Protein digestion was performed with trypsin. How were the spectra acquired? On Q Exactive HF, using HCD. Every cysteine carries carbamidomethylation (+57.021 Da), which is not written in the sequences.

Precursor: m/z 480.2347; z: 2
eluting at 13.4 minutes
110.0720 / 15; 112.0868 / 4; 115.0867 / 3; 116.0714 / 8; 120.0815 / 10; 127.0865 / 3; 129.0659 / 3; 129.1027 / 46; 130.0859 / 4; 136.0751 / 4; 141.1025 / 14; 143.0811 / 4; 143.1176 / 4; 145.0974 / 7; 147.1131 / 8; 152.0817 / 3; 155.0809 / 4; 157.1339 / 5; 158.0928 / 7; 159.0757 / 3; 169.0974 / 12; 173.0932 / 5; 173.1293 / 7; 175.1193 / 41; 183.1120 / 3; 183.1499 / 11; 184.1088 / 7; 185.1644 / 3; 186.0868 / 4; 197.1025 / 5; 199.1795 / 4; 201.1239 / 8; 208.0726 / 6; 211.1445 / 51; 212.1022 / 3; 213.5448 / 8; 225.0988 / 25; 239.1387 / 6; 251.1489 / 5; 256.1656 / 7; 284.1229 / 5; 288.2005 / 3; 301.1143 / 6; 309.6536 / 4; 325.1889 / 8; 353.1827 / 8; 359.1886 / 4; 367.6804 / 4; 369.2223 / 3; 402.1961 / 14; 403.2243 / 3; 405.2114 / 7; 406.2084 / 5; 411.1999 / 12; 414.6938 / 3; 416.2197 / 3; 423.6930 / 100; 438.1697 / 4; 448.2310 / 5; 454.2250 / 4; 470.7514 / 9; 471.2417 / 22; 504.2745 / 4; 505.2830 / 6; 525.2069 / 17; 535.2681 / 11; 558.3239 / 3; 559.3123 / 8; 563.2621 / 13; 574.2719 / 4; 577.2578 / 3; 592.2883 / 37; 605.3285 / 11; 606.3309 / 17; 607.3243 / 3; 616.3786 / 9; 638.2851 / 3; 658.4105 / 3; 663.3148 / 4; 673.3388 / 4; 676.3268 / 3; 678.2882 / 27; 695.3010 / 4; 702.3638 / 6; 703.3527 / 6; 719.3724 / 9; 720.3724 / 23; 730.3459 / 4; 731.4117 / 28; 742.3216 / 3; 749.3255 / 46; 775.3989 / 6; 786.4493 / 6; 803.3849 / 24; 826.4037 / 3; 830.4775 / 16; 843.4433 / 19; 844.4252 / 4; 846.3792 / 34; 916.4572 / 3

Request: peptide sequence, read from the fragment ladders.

The neutral mass is 958.455 Da for the 2+ precursor at m/z 480.2347.

y ladder (C-terminus first), start = water + proton (19.018):
y1 175.1193: +156.1015 = R
y(n) 563.2621: +388.1428 = a gap, left open
y(n) 678.2882: +115.0261 = D
y(n) 749.3255: +71.0373 = A
y(n) 846.3792: +97.0537 = P
Between the last y ion and the whole peptide (MH+): 113.08 = L/I

Reading, N- to C-terminus: LPAD{388.1428}R (unresolved stretches are given as masses). Each L may be isoleucine.

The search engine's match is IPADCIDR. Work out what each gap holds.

- C[Carbamidomethyl]ID: calculated 388.142, observed 388.1428
Peptide mass: 958.454 Da (calculated).

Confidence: very high
Fragment matches: 112.0868: Imm-R-NH3 | 158.0928: y1-NH3 | 175.1193: y1 | 183.1499: a2 | 211.1445: b2 | 284.1229: int. PAD | 423.6930: y7 2+ | 563.2621: y4 | 678.2882: y5 | 749.3255: y6 | 846.3792: y7